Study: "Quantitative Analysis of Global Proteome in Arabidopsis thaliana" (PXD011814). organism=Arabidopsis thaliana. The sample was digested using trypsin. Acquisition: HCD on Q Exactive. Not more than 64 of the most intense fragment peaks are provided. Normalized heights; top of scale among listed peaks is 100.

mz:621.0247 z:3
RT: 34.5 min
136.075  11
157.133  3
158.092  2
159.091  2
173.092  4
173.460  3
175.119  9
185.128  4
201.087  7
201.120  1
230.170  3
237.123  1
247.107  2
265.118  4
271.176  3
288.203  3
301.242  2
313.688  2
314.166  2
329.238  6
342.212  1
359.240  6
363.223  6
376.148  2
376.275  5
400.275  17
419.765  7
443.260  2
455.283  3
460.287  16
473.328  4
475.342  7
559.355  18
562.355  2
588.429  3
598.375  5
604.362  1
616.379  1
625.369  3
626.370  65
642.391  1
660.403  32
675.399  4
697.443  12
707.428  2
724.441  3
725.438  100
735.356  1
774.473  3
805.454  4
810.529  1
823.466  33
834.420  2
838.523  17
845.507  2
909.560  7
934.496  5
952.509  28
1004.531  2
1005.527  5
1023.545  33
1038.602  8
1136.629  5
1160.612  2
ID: (+229.16)-VAPEVIAEYTVTALR [secure, 99%]
Mods: a TMT 6/10/11-plex tag on the N-terminus
Precursor error: -2.0 ppm
Share of listed intensity explained: 86%
Backbone bonds with an ion: 13 of 14
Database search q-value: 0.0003
Observed mass: 1860.052 Da
Order not shown by the fragments: P3-E4
Interpreted peaks: 175.119: y(1); 288.203: y(2); 359.240: y(3); 460.287: y(4); 559.355: y(5); 660.403: y(6); 823.466: y(7); 952.509: y(8); 1023.545: y(9); 1136.629: y(10); 329.238: b(1); 400.275: b(2); 626.370: b(4); 725.438: b(5); 838.523: b(6); 909.560: b(7); 1038.602: b(8); 158.092: y(1)-NH3; 271.176: y(2)-NH3; 342.212: y(3)-NH3; 443.260: y(4)-NH3; 642.391: y(6)-H2O; 805.454: y(7)-H2O; 934.496: y(8)-H2O; 1005.527: y(9)-H2O; 707.428: b(5)-H2O; 301.242: a(1); 598.375: a(4); 697.443: a(5); 810.529: a(6); 157.133: IA-CO internal; 173.092: TA internal; 185.128: IA internal; 201.087: AE internal; 237.123: YT-CO internal; 247.107: YT-H2O internal; 265.118: YT internal; 136.075: immonium Y; 230.170: whole tag